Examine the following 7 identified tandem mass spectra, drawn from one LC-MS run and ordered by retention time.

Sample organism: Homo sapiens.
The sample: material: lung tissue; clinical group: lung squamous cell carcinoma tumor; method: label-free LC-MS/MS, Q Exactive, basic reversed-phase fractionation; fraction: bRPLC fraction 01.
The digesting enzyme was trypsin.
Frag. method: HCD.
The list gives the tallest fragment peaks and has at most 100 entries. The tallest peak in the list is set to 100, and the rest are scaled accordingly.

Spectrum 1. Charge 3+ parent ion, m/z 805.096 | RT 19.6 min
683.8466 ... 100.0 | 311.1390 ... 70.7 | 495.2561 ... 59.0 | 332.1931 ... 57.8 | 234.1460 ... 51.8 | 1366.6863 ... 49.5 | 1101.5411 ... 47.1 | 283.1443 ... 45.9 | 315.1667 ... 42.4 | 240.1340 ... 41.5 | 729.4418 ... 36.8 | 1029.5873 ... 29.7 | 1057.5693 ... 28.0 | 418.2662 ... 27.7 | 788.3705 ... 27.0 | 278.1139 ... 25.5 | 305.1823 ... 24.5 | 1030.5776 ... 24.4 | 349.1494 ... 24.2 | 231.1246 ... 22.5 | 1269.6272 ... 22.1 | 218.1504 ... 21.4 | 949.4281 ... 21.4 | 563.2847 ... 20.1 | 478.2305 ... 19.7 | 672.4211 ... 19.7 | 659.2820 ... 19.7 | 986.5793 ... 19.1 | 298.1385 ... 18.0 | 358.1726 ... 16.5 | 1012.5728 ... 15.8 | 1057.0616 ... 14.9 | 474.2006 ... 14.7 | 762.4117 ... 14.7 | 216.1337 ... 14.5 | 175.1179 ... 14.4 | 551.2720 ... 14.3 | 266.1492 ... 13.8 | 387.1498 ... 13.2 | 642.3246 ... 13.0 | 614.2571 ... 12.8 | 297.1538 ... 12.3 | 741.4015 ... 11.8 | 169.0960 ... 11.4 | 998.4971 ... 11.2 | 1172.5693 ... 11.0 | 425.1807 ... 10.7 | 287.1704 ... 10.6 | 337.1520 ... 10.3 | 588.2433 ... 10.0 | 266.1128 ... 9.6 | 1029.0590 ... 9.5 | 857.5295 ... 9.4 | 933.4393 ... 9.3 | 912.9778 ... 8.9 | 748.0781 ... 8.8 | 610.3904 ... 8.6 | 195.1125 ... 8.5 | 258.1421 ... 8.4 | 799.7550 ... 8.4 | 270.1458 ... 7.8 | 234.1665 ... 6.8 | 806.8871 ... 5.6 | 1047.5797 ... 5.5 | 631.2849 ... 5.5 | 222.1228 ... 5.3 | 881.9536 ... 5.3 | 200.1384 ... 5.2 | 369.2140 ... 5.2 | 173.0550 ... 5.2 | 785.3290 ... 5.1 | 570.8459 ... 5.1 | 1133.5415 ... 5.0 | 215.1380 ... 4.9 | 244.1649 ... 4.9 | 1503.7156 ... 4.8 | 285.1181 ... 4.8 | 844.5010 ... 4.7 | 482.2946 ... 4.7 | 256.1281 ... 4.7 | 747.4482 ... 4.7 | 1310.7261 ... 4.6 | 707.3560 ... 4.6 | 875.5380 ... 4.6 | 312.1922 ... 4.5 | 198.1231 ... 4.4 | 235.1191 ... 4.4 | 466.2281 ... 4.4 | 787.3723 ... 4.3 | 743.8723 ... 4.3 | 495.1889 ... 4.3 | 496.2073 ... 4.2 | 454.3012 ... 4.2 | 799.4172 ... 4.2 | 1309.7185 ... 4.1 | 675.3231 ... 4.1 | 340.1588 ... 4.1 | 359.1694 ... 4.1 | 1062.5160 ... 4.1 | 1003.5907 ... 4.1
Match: (+43.01)-EKGPTLLKHPPAPAEPSSDLASK
How sure: very strong
Source protein: Ribosome-binding protein 1 (RRBP1, Q9P2E9)
Location: 1091-1113
Protein's organism: Homo sapiens
Assigned peaks: 683.8466 -> y14^2, 234.1460 -> y2, 1366.6863 -> y14, 1101.5411 -> y11, 283.1443 -> b2-H2O, 240.1340 -> internal APA, 1029.5873 -> b9-H2O, 1057.5693 -> y21^2 M+1, 418.2662 -> y4, 305.1823 -> y3, 1030.5776 -> b9-NH3, 1269.6272 -> y13, 298.1385 -> internal PAE, 358.1726 -> b3, 1057.0616 -> y21^2, 216.1337 -> y2-H2O, 551.2720 -> y11^2, 266.1492 -> internal PPA, 387.1498 -> internal PSSD, 998.4971 -> b19^2, 1172.5693 -> y12, 287.1704 -> y3-H2O, 933.4393 -> y9, 258.1421 -> y5-H2O^2, 799.7550 -> parent-NH3^3 M+1, 1047.5797 -> b9, 369.2140 -> internal GPTL, 173.0550 -> b1, 1503.7156 -> y15, 256.1281 -> internal GPT, 707.3560 -> y7, 312.1922 -> internal PTL, 466.2281 -> internal PAPAE, 787.3723 -> y8-NH3, 743.8723 -> y15-NH3^2, 799.4172 -> parent-NH3^3, 675.3231 -> y14-NH3^2, 340.1588 -> b3-H2O

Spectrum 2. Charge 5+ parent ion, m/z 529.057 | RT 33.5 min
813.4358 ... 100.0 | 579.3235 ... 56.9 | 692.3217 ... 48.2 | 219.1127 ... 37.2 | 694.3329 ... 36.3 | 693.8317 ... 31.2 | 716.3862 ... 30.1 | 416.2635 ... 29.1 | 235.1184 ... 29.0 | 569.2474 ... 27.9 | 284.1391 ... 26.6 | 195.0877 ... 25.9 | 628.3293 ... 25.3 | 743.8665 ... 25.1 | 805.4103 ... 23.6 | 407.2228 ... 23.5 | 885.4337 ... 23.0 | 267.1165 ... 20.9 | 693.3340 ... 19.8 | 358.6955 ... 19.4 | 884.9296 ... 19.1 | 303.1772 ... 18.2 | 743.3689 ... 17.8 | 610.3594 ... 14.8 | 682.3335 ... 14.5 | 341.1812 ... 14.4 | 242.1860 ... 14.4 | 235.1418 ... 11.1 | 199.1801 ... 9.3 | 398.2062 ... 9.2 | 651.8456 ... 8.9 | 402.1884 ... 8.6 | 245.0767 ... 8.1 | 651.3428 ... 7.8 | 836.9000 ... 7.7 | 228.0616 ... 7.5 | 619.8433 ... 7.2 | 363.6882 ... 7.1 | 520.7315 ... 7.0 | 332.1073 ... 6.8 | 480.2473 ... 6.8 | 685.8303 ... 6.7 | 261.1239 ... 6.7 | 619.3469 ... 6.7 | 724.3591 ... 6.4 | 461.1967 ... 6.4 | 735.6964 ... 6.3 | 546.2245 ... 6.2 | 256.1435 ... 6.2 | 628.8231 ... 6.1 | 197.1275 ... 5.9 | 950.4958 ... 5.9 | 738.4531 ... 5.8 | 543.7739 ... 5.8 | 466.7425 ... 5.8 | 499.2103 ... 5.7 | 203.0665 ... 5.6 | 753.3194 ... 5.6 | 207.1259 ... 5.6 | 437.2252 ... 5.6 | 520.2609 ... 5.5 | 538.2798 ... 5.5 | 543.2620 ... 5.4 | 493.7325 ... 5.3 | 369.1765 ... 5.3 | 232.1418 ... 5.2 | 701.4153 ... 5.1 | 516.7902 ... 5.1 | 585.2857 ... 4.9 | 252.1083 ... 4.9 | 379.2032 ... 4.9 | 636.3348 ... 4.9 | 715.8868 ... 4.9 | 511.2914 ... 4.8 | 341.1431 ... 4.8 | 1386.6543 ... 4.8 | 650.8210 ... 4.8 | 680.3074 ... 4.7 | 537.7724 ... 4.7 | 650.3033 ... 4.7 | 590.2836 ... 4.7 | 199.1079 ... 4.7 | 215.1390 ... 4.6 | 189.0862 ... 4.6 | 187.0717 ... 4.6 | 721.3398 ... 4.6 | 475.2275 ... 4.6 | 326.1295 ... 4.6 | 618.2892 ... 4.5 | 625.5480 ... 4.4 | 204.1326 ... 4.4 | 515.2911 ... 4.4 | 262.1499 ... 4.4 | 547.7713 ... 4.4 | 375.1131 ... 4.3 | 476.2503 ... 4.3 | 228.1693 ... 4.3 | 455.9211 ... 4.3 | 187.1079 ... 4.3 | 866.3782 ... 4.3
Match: (+43.01)-VYMGHGGKPWVSDFSHPHYLAGR
How sure: very strong
Source protein: Cytosolic non-specific dipeptidase (CNDP2, Q96KP4)
Location: 376-398
Protein's organism: Homo sapiens
Assigned peaks: 813.4358 -> y7, 579.3235 -> y5, 694.3329 -> y12^2 M+1, 693.8317 -> y12^2, 716.3862 -> y6, 416.2635 -> y4, 743.8665 -> y13^2 M+1, 407.2228 -> y7^2, 885.4337 -> y15^2 M+1, 358.6955 -> y6^2, 884.9296 -> y15^2, 303.1772 -> y3, 743.3689 -> y13^2, 735.6964 -> y20^3, 950.4958 -> y8, 232.1418 -> y2, 252.1083 -> internal GHG, 1386.6543 -> y12, 590.2836 -> y15^3, 326.1295 -> internal MGH

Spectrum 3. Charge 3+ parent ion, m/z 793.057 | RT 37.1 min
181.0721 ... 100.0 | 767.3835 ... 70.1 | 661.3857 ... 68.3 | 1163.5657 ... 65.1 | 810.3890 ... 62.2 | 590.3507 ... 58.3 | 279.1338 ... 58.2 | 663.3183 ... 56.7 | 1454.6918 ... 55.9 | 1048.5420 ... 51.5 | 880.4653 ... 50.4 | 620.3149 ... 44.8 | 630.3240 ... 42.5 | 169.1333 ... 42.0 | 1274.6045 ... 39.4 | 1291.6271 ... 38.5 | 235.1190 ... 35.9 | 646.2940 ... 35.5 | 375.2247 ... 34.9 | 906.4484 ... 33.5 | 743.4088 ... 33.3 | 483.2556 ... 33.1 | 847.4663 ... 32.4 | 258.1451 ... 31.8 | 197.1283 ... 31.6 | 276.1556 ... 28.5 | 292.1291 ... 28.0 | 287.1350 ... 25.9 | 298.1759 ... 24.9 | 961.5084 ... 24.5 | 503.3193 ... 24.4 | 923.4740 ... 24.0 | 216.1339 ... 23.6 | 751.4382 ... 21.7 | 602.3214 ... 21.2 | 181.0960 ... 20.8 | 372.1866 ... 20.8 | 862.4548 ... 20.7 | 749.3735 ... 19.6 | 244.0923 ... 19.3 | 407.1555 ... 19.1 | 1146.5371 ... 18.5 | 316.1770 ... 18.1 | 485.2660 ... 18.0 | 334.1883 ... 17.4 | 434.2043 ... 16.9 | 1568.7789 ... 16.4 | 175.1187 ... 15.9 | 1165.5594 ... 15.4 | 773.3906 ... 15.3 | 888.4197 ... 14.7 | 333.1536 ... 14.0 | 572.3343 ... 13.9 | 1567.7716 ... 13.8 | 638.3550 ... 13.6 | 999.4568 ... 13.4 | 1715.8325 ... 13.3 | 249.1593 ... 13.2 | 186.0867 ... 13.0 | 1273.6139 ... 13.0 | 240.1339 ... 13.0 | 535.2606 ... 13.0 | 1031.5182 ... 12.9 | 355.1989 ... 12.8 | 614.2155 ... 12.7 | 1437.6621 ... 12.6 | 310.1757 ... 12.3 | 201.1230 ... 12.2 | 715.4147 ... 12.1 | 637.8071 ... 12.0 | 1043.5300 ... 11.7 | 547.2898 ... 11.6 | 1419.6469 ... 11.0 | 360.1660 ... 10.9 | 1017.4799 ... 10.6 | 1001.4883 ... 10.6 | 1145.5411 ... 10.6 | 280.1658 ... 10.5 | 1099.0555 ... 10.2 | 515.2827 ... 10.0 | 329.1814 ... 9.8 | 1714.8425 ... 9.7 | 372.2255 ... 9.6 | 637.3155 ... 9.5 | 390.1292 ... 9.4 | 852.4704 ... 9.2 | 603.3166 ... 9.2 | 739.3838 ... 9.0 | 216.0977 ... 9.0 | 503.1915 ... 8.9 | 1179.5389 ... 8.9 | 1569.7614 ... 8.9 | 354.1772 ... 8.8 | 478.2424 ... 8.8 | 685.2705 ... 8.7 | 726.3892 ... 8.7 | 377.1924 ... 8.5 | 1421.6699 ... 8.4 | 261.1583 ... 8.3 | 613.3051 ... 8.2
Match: (+43.01)-HPVTGQFLYQDSNWASKVEK
How sure: very strong
Source protein: Transferrin receptor protein 1 (TFRC, P02786)
Location: 515-534
Protein's organism: Homo sapiens
Assigned peaks: 181.0721 -> b1, 661.3857 -> y6, 1163.5657 -> y10, 810.3890 -> b7, 590.3507 -> y5, 663.3183 -> b6, 1454.6918 -> y12, 1048.5420 -> y9, 630.3240 -> internal PVTGQF, 169.1333 -> internal PV-CO, 1274.6045 -> y11-NH3, 1291.6271 -> y11, 646.2940 -> b6-NH3, 375.2247 -> y3, 906.4484 -> b8-NH3, 483.2556 -> internal PVTGQ, 847.4663 -> y7, 258.1451 -> y2-H2O, 197.1283 -> internal PV, 276.1556 -> y2, 292.1291 -> internal YQ, 287.1350 -> internal TGQ, 298.1759 -> internal PVT, 961.5084 -> y8, 503.3193 -> y4, 923.4740 -> b8, 216.1339 -> internal SK, 244.0923 -> internal QD, 407.1555 -> internal YQD, 1146.5371 -> y10-NH3, 434.2043 -> internal TGQF, 1568.7789 -> y13 M+1, 333.1536 -> internal GQF, 572.3343 -> y5-H2O, 1567.7716 -> y13, 1715.8325 -> y14 M+1, 186.0867 -> internal GQ, 1273.6139 -> y11-H2O, 535.2606 -> b5, 1031.5182 -> y9-NH3, 355.1989 -> internal PVTG, 1437.6621 -> y12-NH3, 201.1230 -> internal VT, 637.8071 -> y11-NH3^2, 280.1658 -> internal PVT-H2O, 1099.0555 -> y19^2, 1714.8425 -> y14, 637.3155 -> y11-H2O^2, 216.0977 -> internal QD-CO, 503.1915 -> internal DSNW, 478.2424 -> b4, 377.1924 -> b3, 261.1583 -> internal FL

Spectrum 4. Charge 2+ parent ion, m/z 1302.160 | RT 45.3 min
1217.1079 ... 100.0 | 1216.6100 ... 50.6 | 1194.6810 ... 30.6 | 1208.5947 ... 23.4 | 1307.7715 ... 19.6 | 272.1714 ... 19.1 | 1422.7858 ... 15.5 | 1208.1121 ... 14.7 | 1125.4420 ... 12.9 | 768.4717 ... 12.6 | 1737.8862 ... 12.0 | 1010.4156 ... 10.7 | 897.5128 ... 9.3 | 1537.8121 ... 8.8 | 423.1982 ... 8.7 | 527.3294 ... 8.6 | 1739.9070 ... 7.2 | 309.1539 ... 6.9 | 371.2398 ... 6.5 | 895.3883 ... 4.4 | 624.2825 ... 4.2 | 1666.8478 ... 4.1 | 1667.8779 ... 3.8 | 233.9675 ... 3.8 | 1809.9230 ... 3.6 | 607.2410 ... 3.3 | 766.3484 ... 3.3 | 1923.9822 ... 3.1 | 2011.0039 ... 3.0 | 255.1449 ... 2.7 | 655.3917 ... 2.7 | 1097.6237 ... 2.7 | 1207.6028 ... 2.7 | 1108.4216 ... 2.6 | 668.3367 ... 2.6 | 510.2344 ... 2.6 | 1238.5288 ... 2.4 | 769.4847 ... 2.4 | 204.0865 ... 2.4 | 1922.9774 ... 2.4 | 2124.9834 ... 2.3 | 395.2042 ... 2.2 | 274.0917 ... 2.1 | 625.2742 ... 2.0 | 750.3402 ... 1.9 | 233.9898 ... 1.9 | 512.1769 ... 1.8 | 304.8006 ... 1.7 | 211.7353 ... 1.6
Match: AVPPNNSNAAEDDLPTVELQGVVPR selected as M+1
How sure: strong
Source protein: Coagulation factor XIII A chain (F13A1, P00488)
Location: 14-38
Protein's organism: Homo sapiens
Assigned peaks: 1217.1079 -> y23^2 M+1, 1216.6100 -> y23^2, 1194.6810 -> y11, 1307.7715 -> y12, 272.1714 -> y2, 1422.7858 -> y13, 1208.1121 -> y23-NH3^2, 768.4717 -> y7, 1737.8862 -> y16, 897.5128 -> y8, 1537.8121 -> y14, 423.1982 -> internal PPNN, 527.3294 -> y5, 309.1539 -> internal PPN, 371.2398 -> y3, 1666.8478 -> y15, 1923.9822 -> y18 M+1, 255.1449 -> y2-NH3, 655.3917 -> y6, 1097.6237 -> y10, 1207.6028 -> y23-H2O^2, 1922.9774 -> y18

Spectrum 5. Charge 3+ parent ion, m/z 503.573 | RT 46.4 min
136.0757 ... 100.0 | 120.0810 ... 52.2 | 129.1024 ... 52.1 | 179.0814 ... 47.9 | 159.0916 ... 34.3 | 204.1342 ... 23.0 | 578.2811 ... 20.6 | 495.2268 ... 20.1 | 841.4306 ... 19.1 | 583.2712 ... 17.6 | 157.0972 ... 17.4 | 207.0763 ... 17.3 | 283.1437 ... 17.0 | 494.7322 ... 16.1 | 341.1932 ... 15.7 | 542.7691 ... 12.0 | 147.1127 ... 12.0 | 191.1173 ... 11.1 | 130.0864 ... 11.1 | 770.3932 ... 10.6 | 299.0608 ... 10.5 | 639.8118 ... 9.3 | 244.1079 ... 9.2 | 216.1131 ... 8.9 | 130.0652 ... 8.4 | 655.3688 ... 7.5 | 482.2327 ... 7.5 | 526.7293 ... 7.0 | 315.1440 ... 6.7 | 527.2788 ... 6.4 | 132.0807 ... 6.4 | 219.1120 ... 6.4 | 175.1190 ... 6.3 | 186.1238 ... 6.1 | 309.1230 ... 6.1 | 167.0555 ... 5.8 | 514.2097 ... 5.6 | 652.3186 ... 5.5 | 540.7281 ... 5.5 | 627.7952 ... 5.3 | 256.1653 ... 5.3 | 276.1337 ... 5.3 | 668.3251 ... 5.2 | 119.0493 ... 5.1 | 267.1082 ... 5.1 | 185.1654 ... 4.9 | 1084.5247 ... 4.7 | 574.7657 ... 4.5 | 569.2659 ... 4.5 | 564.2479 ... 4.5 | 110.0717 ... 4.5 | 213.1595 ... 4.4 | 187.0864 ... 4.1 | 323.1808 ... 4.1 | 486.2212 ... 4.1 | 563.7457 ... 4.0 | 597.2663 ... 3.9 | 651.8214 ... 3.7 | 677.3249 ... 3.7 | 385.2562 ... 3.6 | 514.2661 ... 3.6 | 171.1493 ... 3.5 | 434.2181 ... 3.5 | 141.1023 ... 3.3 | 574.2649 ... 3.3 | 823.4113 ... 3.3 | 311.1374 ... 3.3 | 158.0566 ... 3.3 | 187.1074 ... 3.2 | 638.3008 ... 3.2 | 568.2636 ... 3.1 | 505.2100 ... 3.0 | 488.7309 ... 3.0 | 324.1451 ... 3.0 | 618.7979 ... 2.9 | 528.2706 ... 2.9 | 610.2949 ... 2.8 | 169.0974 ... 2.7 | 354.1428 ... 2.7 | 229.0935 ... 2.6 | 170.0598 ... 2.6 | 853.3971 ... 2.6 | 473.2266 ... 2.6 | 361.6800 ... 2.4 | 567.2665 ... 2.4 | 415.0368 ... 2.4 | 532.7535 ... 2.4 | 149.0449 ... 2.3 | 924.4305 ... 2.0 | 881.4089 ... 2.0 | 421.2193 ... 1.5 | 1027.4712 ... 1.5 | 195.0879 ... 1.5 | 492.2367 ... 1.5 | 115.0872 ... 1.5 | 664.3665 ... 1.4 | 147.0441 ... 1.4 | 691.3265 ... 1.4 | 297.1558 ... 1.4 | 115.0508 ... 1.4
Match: (+43.01)-YFAGWADKWHGK
How sure: very strong
Source protein: Aldehyde dehydrogenase X, mitochondrial (ALDH1B1, P30837)
Location: 148-159
Protein's organism: Homo sapiens
Assigned peaks: 136.0757 -> imm(Y), 120.0810 -> imm(F), 129.1024 -> y1-H2O, 179.0814 -> a1, 159.0916 -> imm(W), 204.1342 -> y2, 841.4306 -> y7, 207.0763 -> b1, 341.1932 -> y3, 542.7691 -> y9^2, 147.1127 -> y1, 191.1173 -> internal FA-CO, 130.0864 -> y1-NH3, 770.3932 -> y6, 244.1079 -> internal GW, 216.1131 -> internal GW-CO, 655.3688 -> y5, 315.1440 -> internal AGW, 219.1120 -> internal FA, 186.1238 -> y2-H2O, 652.3186 -> y11^2 M+1, 276.1337 -> internal FAG, 1084.5247 -> y9, 110.0717 -> imm(H), 323.1808 -> y3-H2O, 651.8214 -> y11^2, 187.1074 -> y2-NH3, 324.1451 -> internal WH, 354.1428 -> b2, 567.2665 -> internal DKWH, 421.2193 -> y7^2, 195.0879 -> internal HG

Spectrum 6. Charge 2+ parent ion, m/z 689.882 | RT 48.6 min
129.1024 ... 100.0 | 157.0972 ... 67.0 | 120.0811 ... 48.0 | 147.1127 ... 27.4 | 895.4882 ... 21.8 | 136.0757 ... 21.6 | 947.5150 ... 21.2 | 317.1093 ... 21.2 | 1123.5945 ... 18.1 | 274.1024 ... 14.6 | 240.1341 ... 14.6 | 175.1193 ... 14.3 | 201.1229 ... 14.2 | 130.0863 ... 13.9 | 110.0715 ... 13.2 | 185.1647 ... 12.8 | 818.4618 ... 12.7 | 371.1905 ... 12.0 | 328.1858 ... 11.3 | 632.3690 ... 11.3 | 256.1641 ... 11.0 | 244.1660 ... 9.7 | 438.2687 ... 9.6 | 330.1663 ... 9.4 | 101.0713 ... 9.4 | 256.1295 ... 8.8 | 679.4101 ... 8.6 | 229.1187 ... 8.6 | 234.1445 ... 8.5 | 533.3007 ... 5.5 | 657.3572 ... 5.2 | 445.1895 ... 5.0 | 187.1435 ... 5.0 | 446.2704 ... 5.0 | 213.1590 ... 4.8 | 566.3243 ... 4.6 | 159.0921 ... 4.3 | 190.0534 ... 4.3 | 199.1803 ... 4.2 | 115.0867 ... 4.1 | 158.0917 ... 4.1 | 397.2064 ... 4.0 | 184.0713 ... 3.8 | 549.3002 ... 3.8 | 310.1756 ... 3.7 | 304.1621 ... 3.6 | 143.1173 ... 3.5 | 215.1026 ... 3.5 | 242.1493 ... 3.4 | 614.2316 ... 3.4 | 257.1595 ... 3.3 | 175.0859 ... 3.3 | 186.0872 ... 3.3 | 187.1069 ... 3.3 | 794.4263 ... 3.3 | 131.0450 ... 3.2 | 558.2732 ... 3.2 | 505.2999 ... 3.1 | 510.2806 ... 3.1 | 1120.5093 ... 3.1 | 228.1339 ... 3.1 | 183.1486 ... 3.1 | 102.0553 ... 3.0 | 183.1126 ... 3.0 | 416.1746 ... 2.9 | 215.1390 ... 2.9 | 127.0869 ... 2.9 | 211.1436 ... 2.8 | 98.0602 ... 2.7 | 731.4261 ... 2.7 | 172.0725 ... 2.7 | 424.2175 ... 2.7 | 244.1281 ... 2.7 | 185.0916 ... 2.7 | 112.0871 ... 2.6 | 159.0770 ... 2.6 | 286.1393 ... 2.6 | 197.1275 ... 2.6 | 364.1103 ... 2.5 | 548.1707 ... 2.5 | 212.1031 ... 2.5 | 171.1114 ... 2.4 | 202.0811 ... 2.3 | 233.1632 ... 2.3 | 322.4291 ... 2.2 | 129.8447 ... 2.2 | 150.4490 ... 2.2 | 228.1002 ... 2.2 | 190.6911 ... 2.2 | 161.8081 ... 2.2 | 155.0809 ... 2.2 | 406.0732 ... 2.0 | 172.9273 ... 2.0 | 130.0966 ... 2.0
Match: (+43.01)-LVDITDIQKYK
How sure: very strong
Source protein: GRAM domain-containing protein 4 (GRAMD4, Q6IC98)
Location: 513-523
Protein's organism: Homo sapiens
Assigned peaks: 129.1024 -> a1, 157.0972 -> b1, 147.1127 -> y1, 895.4882 -> y7, 136.0757 -> imm(Y), 1123.5945 -> y9, 201.1229 -> internal DI-CO, 130.0863 -> y1-NH3, 371.1905 -> b3, 328.1858 -> internal VDI, 256.1641 -> b2, 438.2687 -> y3, 330.1663 -> internal DIT, 101.0713 -> imm(Q), 679.4101 -> y5, 229.1187 -> internal DI, 445.1895 -> internal DITD, 187.1435 -> internal IT-CO, 566.3243 -> y4, 549.3002 -> y4-NH3, 310.1756 -> y2, 215.1026 -> internal VD, 242.1493 -> internal IQ, 257.1595 -> internal QK, 187.1069 -> internal VD-CO, 794.4263 -> y6, 215.1390 -> internal IT, 197.1275 -> internal IT-H2O

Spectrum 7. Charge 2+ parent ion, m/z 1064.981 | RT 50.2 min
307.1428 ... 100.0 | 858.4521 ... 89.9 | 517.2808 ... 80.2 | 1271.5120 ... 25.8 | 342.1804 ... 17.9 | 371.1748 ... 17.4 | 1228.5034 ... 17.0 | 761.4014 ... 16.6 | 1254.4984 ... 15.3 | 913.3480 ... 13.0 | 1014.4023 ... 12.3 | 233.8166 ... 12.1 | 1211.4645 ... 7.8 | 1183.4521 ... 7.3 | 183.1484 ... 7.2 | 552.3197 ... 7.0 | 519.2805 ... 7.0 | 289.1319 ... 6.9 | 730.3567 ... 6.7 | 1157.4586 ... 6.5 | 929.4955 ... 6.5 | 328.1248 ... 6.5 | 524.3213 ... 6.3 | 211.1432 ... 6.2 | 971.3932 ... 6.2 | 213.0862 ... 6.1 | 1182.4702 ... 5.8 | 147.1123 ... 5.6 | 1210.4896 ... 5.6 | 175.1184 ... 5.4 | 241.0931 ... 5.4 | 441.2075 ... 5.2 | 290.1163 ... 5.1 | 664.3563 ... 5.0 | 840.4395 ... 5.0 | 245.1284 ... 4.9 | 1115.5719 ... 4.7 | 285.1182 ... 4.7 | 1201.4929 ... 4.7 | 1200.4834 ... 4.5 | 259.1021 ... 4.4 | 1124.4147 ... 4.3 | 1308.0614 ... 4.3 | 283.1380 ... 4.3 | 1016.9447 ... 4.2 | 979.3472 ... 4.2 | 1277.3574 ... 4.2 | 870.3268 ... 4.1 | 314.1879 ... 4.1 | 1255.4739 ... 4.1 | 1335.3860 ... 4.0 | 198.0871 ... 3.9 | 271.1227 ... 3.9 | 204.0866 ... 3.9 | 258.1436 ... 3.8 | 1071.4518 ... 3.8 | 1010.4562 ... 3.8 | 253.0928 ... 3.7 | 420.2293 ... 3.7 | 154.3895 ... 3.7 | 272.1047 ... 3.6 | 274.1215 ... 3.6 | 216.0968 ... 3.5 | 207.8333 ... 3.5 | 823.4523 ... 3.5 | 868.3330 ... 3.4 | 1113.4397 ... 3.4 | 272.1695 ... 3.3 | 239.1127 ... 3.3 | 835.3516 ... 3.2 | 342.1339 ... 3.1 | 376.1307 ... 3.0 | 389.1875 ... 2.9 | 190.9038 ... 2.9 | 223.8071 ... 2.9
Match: (+43.01)-SQC(+57.02)LEDHTWAPPFPIC(+57.02)K
How sure: very strong
Source protein: C4b-binding protein beta chain (C4BPB, P20851)
Location: 119-135
Protein's organism: Homo sapiens
Assigned peaks: 307.1428 -> y2, 858.4521 -> y7, 517.2808 -> y4, 1271.5120 -> b10, 342.1804 -> internal PPF, 371.1748 -> internal PIC(+57.02), 761.4014 -> y6, 1254.4984 -> b10-NH3, 913.3480 -> b7, 1014.4023 -> b8, 1183.4521 -> b9-NH3, 183.1484 -> internal PI-CO, 552.3197 -> internal PPFPI, 289.1319 -> y2-H2O, 929.4955 -> y8, 211.1432 -> internal PI, 1182.4702 -> b9-H2O, 147.1123 -> y1, 241.0931 -> b2-H2O, 290.1163 -> y2-NH3, 664.3563 -> y5, 245.1284 -> internal PF, 1115.5719 -> y9, 1201.4929 -> b9 M+1, 1200.4834 -> b9, 259.1021 -> b2, 253.0928 -> internal DH, 420.2293 -> y3, 274.1215 -> internal C(+57.02)L, 239.1127 -> internal HT